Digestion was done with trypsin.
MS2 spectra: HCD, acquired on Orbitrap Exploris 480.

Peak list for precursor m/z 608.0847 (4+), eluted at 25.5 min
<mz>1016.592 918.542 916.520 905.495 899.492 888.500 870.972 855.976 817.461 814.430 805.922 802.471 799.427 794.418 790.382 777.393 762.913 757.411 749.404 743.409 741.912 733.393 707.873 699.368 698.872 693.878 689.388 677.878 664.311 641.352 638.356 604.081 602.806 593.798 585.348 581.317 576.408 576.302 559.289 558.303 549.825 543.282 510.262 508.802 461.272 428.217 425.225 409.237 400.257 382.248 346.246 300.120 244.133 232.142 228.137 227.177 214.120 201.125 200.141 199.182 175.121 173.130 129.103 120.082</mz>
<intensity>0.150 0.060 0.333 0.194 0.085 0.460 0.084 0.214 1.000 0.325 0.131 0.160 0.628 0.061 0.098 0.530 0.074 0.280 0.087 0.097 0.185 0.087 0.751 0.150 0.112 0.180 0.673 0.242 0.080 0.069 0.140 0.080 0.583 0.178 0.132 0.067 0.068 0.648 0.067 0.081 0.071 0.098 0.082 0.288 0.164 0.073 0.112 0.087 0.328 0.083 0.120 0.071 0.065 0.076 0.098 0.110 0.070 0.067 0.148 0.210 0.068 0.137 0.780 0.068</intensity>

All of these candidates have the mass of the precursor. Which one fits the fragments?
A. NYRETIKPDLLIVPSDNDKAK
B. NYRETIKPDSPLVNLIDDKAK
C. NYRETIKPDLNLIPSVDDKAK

B, that is, NYRETIKPDSPLVNLIDDKAK. Match counts for b and y ions: 7 for A, 17 for B and 8 for C.

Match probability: 0.99
Ion assignments:
| m/z | ion |
|---|---|
| 129.103 | y1-H2O |
| 707.873 | b12^2 |
| 689.388 | y6 |
| 576.302 | y5 |
| 602.806 | b10^2 |
| 777.393 | b6 |
| 916.520 | y8 |
| 814.430 | b14^2 |
| 757.411 | b13^2 |
| 199.182 | internal LI-CO |
| 905.495 | b7 |
| 593.798 | b10-H2O^2 |
| 461.272 | y4 |
| 802.471 | y7 |
| 699.368 | b12-NH3^2 |
| 200.141 | y2-H2O |
| 805.922 | b14-NH3^2 |
| 346.246 | y3 |
| 698.872 | b12-H2O^2 |
| 227.177 | internal LI |
| 543.282 | b14^3 |
| 228.137 | internal NL |
| 899.492 | y8-NH3 |
| 870.972 | b15^2 |
| 510.262 | internal PDSPL |
| 664.311 | b5 |
| 762.913 | y14^2 |
| 428.217 | internal KPDS |
| 300.120 | internal PDS |
| 214.120 | internal VN |
| 201.125 | y2-NH3 |
| 559.289 | b9^2 |
| 244.133 | internal DK |
Probably co-isolated: SLKAPLIFDGR (2+, m/z 608.86): y1 175.121, y2 232.142, b4 400.257, y7 817.461, y8 888.500, y9 1016.592